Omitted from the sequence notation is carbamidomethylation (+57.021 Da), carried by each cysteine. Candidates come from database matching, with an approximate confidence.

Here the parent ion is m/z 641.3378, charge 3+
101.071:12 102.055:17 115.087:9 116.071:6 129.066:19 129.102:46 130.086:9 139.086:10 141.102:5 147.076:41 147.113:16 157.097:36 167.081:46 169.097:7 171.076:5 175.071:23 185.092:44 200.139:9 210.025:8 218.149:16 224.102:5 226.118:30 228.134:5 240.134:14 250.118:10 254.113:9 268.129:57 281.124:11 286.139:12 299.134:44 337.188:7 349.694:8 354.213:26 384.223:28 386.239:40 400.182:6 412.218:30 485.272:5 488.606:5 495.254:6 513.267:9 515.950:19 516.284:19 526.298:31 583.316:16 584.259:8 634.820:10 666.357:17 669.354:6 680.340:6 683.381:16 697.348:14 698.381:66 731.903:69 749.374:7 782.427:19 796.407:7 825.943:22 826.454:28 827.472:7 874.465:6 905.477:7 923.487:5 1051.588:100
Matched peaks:
y1	147.113
y2	218.149
y4	386.239
y7	698.381
y7^2+	349.694
y10	1051.588
y10^2+	526.298
y13^2+	683.381
y14^2+	731.903
y15^2+	782.427
y16^2+	825.943
y17^2+	874.465
b2	175.071
y1-H2O	129.102
y1-NH3	130.086
y2-H2O	200.139
y6-H2O	583.316
b3-H2O	254.113
a2	147.076
PA-CO internal	141.102
SP-CO internal	157.097
SP-H2O internal	167.081
PA internal	169.097
SP internal	185.092
PQ internal	226.118
NI internal	228.134
PAA internal	240.134
PST-H2O internal	268.129
PSN-H2O internal	281.124
PST internal	286.139
PSN internal	299.134
PQK internal	354.213
TPSN internal	400.182
PSNI internal	412.218
PQKPSQ internal	666.357
Q immonium	101.071
Shortlist:
* SSPSTPSNIPQKPSQPAAK 99%
Formula: C82H136N24O29; Calculated mass: 1920.9905 Da; Protein: CAP-Gly domain-containing linker protein 1 (CLIP1, P30622); Precursor neutral mass: 1920.992 Da

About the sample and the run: The material is from Homo sapiens. The sample: run type: fraction series; material: post-mortem brain tissue; clinical group: dementia; fraction: ERLIC fraction 05. Fragmented by HCD.